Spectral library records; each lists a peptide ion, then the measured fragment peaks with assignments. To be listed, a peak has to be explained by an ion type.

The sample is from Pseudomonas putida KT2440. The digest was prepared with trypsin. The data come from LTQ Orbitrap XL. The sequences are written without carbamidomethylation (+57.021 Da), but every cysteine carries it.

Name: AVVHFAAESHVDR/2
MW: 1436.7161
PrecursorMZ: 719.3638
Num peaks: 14
110.071 83 imm H
171.113 22 b2
175.119 53 y1
237.134 18 internal-VH
285.133 11 internal-HF
407.237 37 b4
554.309 19 b5
584.777 89 y10 2+
613.306 5 y5
634.317 29 y11 2+
813.381 12 y7
884.418 81 y8
1031.482 100 y9
1168.551 21 y10
P(correct): 99%